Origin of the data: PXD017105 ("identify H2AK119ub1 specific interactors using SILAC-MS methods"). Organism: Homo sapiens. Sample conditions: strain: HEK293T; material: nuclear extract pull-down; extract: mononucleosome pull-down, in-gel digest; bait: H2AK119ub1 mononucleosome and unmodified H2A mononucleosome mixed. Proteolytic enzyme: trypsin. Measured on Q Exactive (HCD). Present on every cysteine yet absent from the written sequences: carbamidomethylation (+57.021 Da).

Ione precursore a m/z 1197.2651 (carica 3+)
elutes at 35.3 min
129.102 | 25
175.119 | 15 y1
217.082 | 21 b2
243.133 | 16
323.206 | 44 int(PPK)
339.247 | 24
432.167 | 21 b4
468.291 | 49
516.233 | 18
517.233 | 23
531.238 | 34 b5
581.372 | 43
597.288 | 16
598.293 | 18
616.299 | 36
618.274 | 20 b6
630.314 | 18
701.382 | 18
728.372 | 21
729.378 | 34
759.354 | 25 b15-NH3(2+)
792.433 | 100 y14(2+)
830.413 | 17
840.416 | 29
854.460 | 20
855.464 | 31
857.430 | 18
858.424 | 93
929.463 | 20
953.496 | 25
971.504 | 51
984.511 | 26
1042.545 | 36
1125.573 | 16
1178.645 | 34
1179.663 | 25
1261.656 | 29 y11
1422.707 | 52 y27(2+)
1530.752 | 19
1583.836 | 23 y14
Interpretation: TDTNVSKPSFAAESVGQSAEPPKPSVEPALQQHR (60%); none of these (40%)